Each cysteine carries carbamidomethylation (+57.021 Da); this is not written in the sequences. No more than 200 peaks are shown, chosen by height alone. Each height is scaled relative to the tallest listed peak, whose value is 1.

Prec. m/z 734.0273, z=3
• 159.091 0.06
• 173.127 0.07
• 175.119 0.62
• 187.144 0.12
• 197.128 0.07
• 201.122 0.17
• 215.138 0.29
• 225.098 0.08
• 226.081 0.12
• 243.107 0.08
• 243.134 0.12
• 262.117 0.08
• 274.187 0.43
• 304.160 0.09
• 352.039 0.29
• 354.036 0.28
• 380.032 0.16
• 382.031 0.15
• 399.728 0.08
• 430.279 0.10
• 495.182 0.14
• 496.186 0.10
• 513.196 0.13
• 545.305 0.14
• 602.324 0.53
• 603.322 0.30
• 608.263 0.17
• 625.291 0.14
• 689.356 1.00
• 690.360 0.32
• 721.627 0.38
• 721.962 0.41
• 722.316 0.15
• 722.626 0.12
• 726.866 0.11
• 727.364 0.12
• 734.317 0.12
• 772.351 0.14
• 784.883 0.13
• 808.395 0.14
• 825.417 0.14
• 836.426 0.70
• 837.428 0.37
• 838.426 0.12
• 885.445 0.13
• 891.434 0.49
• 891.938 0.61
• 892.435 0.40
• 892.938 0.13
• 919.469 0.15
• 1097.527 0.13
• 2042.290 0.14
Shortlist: {"QNEGTILSLFNM[Oxidation]FSGGALER": "90%"}
Formula: C95H150N26O32S
Precursor mass error: -1.3 ppm
Source protein: Protein translocase subunit SecY (secY, Q9HWF5)
Location: 54-73
Protein's organism: Pseudomonas aeruginosa
Precursor neutral mass: 2199.060 Da
Fragment ions:
  689.356 y7
  836.426 y8
  175.119 y1
  602.324 y6
  837.428 y8 iso1
  690.360 y7 iso1
  603.322 y6 iso1
  215.138 internal TI
  201.122 internal LS
  625.291 b6-H2O
  825.417 b8-H2O
  545.305 y5
  513.196 b5-NH3
  226.081 b2-NH3
  243.134 internal LE
  838.426 y8 iso2
  187.144 internal TI-CO
  496.186 internal NM[Oxidation]FS
  304.160 y2
  225.098 b2-H2O
  243.107 b2
  262.117 internal FN
  173.127 internal LS-CO
  197.128 internal TI-H2O

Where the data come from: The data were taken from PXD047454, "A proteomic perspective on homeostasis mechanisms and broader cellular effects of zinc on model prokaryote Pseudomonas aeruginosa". This one is from Pseudomonas aeruginosa PAO1. Sample conditions: material: cells; medium: M9 minimal medium; time: 16 h (mid-log phase). enzyme=trypsin. Mass spectrometer: Q Exactive.